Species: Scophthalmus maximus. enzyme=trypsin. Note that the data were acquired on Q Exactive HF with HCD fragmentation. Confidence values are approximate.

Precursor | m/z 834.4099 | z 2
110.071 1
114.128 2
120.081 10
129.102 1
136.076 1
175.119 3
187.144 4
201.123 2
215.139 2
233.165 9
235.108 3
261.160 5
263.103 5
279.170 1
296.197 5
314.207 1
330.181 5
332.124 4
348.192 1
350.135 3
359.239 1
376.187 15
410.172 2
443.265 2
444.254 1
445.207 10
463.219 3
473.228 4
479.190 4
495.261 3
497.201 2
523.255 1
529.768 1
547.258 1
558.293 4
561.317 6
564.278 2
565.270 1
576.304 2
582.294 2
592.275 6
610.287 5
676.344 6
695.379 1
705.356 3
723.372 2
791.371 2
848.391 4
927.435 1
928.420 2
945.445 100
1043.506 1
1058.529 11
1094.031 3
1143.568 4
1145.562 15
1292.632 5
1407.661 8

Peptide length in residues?
Its length is 15 residues.

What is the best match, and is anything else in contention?
1. IFDFSLPGDDMAALR - 0.99

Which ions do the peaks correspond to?
120.081: imm(F), 175.119: y(1), 201.123: internal SL, 233.165: a(2), 235.108: internal FS, 261.160: b(2), 263.103: internal FD, 332.124: internal DFS-H2O, 348.192: a(3), 350.135: internal DFS, 359.239: y(3), 376.187: b(3), 410.172: internal FDF, 463.219: internal DFSL, 473.228: y(9)++, 495.261: a(4), 497.201: internal FDFS, 523.255: b(4), 529.768: y(10)++, 561.317: y(5), 564.278: y(11)-H2O++, 582.294: a(5), 592.275: b(5)-H2O, 610.287: b(5), 676.344: y(6), 695.379: a(6), 705.356: b(6)-H2O, 723.372: b(6), 791.371: y(7), 848.391: y(8), 927.435: y(9)-H2O, 928.420: y(9)-NH3, 945.445: y(9), 1058.529: y(10), 1145.562: y(11), 1292.632: y(12), 1407.661: y(13)